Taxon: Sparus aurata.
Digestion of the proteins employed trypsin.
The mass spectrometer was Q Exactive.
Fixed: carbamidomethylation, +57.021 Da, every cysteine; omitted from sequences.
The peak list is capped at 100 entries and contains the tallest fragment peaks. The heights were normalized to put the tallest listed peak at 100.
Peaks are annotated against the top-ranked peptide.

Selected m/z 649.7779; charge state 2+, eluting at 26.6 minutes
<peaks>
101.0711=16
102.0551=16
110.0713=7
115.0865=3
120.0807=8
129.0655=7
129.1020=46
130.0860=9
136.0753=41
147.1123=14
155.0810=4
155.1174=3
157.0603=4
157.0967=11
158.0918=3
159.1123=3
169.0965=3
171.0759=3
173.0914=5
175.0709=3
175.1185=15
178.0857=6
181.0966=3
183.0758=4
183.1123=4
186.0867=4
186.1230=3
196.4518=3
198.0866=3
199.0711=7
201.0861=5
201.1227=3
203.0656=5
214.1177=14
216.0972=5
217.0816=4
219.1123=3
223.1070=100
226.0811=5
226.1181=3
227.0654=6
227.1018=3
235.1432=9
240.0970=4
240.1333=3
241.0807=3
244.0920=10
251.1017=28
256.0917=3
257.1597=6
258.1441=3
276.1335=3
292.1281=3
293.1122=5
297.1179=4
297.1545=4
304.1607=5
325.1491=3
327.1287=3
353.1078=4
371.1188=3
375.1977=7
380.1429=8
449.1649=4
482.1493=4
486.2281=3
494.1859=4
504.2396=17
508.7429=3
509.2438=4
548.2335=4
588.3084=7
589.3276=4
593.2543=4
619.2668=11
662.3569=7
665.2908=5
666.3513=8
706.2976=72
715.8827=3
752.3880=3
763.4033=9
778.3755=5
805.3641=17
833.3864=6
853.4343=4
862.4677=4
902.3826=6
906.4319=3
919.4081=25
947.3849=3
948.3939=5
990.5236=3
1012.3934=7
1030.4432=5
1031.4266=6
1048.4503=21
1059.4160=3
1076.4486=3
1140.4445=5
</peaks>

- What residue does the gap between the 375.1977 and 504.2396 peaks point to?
  The gap comes to 129.0419. The residue that fits is glutamate (E), residue mass 129.0426.

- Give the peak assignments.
  * 223.11 = a2
* 706.30 = y6
* 136.08 = immonium Y
* 251.10 = b2
* 919.41 = y8
* 1048.45 = y9
* 805.36 = y7
* 504.24 = y4
* 102.06 = immonium E
* 175.12 = y1
* 214.12 = int NV
* 619.27 = y5
* 244.09 = int EN
* 380.14 = b3
* 375.20 = y3
* 1031.43 = y9-NH3
* 902.38 = y8-NH3
* 173.09 = int EA-CO
* 226.08 = int EN-H2O
* 293.11 = int YE
* 201.09 = int EA
* 304.16 = y2
* 1030.44 = y9-H2O
* 216.10 = int EN-CO
* 203.07 = int SD
* 494.19 = b4
* 593.25 = b5
* 183.08 = int EA-H2O
* 186.12 = int NV-CO
* 175.07 = int SD-CO
* 158.09 = y1-NH3
* 486.23 = y4-H2O

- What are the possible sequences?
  {"SYENVSDEAER": 0.99}

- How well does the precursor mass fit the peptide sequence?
  Against the calculated m/z of 649.7784, the error is -0.8 ppm.

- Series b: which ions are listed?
  b2, b3, b4 and b5.

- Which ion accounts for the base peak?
  Assignment for m/z 223.1070: a2, i.e. the first 2 residues (SY), charge 1+, minus CO.

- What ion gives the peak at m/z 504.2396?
  m/z 504.2396, ion y4, the last 4 residues (EAER), charge 1+.